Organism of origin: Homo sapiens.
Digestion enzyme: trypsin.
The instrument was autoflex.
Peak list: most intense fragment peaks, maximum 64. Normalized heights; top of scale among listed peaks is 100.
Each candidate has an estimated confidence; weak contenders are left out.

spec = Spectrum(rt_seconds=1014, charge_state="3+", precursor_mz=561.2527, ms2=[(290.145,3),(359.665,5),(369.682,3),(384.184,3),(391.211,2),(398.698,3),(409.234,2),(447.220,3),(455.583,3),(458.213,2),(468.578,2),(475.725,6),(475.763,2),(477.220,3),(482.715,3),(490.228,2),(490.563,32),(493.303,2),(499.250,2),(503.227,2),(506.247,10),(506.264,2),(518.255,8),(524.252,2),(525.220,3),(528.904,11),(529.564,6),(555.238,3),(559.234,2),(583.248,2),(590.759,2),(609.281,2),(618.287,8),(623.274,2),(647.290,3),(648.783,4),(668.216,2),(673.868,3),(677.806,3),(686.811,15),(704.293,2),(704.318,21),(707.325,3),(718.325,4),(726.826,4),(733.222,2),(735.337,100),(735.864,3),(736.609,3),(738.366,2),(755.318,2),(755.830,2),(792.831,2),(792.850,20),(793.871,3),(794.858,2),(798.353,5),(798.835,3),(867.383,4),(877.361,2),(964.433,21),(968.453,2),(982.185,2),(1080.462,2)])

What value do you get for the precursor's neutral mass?
Mass (neutral) 1680.736 Da, computed as (m/z − 1.00728) × 3.

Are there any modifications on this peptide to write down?
No, none.

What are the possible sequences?
  PDPHRDPYGEEVDR - 0.99

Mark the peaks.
{"735.337": "y12++", "490.563": "y12+++", "704.318": "y6", "964.433": "y8", "792.850": "y13++", "686.811": "y11++", "528.904": "y13+++", "506.247": "int(DPHR)", "518.255": "y4", "618.287": "y10++", "359.665": "b6++", "798.353": "b7-NH3", "867.383": "y7", "726.826": "y12-NH3++", "718.325": "b6", "677.806": "y11-H2O++", "482.715": "y8++", "290.145": "y2", "647.290": "y5", "609.281": "y10-H2O++", "458.213": "y11+++"}